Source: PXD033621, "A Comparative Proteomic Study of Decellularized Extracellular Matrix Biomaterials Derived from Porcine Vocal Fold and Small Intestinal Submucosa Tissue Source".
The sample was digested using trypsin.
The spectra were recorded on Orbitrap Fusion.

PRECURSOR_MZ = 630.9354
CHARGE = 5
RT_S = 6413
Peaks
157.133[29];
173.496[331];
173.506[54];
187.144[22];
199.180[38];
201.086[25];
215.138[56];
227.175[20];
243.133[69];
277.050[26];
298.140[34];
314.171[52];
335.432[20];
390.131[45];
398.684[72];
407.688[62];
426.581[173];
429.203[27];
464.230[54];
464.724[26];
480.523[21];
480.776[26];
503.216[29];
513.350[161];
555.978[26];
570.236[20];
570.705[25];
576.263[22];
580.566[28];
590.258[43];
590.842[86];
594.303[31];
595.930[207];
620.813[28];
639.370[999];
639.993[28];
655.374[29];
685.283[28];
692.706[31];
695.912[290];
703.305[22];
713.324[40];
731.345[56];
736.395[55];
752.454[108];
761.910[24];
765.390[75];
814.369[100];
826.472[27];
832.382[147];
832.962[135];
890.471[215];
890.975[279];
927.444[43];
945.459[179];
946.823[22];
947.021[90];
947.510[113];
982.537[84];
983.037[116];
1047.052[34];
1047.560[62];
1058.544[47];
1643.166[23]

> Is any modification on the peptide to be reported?
Reportable modification: yes; carboxymethylation on C16.

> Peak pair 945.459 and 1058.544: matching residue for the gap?
The interval measures 113.085 and matches leucine or isoleucine (L/I), residue mass 113.084.

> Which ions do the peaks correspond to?
y4 at 513.35, y7 +PTD at 826.47, y10 2+ +PTR at 590.84, y11 2+ +P at 639.37, y11 3+ at 426.58, y12 2+ +L at 695.91, y13 2+ +I at 752.45, y14 2+ +C[+58.0055] at 832.96, y15 2+ +D at 890.47, y16 2+ +L at 947.02, y17 2+ +A at 982.54, y18 2+ +E at 1047.05, b8 at 731.35, b9 +T at 832.38, b10 +L at 945.46, b11 +L at 1058.54, b12 2+ +E at 594.30, b8-H2O at 713.32, b9-H2O at 814.37, b9-H2O 2+ at 407.69, b10-H2O at 927.44, b10-H2O 2+ at 464.23, b10-NH3 2+ at 464.72, b13-H2O 2+ at 620.81, internal TL-CO at 187.14, internal LL-CO at 199.18, internal EA at 201.09, internal TL at 215.14, internal LL at 227.18, internal LE at 243.13, internal DC[+58.0055] at 277.05, internal LEA at 314.17, internal LDC[+58.0055] at 390.13, internal LDC[+58.0055]I at 503.22, y15 2+ 13C at 890.98, y17 2+ 13C at 983.04, y18 2+ 13C at 1047.56

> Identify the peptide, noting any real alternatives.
{"KDGNASGTTLLEALDC[+58.0055]ILPPTRPTDKPLR": "confident, 99%"}

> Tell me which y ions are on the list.
y4, y7, y10, y11, y12, y13, y14, y15, y16, y17 and y18.